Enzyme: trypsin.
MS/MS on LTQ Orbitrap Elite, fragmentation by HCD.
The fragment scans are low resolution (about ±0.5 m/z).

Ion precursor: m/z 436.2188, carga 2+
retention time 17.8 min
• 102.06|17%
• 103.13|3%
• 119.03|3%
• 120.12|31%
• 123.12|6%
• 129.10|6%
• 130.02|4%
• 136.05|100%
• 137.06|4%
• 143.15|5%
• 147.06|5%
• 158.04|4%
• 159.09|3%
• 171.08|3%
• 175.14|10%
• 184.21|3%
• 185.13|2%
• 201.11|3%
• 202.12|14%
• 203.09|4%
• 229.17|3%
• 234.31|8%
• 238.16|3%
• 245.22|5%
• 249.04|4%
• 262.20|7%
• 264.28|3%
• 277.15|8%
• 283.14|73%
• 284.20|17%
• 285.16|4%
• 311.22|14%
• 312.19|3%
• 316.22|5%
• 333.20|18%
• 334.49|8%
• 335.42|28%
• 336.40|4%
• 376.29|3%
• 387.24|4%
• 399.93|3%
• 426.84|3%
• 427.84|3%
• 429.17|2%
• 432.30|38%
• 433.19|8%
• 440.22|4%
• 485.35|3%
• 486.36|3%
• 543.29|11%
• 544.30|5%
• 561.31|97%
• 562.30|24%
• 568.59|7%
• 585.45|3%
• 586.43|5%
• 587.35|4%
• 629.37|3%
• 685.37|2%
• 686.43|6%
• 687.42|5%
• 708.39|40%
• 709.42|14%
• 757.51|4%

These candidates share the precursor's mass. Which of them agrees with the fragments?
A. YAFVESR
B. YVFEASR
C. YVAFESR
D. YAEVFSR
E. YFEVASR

YFEVASR, option E. Matches (b and y ions) = 4 for A, 4 for B, 4 for C, 3 for D and 8 for E.

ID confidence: 99%
Assigned peaks: 120.12 = imm F, 175.14 = y1, 262.20 = y2, 283.14 = a2, 311.22 = b2, 316.22 = y3-NH3, 333.20 = y3, 432.30 = y4, 433.19 = y4 M+1, 440.22 = b3, 543.29 = y5-H2O, 561.31 = y5, 562.30 = y5 M+1, 708.39 = y6, 709.42 = y6 M+1